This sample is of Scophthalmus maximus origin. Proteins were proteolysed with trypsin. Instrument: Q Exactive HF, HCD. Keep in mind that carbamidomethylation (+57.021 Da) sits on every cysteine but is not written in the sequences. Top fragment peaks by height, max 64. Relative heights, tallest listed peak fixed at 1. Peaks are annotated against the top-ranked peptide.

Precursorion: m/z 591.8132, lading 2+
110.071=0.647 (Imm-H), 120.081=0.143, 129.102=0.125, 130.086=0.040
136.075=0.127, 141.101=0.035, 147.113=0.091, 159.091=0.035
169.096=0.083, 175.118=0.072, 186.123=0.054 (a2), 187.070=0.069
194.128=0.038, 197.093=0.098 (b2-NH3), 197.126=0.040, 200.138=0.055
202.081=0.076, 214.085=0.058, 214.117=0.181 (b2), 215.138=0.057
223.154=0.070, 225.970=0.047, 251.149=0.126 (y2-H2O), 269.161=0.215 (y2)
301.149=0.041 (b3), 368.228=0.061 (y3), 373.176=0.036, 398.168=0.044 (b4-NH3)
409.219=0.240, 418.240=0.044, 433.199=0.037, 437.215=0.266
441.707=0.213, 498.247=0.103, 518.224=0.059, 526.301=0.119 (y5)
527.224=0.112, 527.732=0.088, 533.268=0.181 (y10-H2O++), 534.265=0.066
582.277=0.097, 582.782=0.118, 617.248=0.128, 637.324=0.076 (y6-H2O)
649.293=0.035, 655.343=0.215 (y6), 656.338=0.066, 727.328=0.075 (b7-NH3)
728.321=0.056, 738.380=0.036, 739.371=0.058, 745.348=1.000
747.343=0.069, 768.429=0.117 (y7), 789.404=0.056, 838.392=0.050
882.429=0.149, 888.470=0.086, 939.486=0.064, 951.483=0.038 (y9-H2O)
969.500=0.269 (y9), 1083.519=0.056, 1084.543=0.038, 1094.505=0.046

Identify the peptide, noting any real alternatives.
1. VNSNLESAVHL | 0.99

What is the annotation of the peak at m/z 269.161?
Ion: y2. m/z: 269.161. Corresponds to the last 2 residues (HL), charge 1+.

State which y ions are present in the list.
y2, y3, y5, y6, y7 and y9.